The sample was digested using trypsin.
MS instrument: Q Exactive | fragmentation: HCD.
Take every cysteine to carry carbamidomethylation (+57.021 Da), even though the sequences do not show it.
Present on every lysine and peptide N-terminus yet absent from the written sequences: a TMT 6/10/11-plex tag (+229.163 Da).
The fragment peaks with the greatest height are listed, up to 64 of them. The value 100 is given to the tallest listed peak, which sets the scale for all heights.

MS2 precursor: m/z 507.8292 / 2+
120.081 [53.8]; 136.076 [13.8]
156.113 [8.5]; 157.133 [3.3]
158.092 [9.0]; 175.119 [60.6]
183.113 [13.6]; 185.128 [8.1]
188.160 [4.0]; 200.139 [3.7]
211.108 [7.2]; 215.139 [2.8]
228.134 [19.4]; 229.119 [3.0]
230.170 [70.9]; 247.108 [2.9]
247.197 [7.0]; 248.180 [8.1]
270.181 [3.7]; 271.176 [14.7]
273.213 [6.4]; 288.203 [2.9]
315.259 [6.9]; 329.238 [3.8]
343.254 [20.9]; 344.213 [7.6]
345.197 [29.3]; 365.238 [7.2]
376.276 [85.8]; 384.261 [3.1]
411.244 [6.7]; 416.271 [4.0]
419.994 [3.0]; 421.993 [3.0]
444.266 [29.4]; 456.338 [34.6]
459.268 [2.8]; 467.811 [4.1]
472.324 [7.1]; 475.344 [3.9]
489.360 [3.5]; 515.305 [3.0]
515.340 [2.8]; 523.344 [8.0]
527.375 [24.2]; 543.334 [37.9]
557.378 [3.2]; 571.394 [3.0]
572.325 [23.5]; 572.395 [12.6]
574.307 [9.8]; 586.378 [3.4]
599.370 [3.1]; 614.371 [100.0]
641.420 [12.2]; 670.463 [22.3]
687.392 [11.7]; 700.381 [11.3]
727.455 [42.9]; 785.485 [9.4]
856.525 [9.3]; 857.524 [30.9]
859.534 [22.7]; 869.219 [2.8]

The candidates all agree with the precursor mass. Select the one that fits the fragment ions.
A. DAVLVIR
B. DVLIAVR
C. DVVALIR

C, namely DVVALIR. Matched b and y ions: 6 for A, 5 for B and 10 for C.

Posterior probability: 90%
Other possibilities: DVVALLR [5%]
Identified fragments under the best match:
m/z 158.092: y1-NH3+
m/z 175.119: y1+
m/z 230.170: tag ion
m/z 270.181: internal VVA
m/z 271.176: y2-NH3+
m/z 288.203: y2+
m/z 345.197: b1+
m/z 384.261: y3-NH3+
m/z 416.271: a2+
m/z 444.266: b2+
m/z 472.324: y4+
m/z 515.340: a3+
m/z 543.334: b3+
m/z 571.394: y5+
m/z 586.378: a4+
m/z 614.371: b4+
m/z 670.463: y6+
m/z 727.455: b5+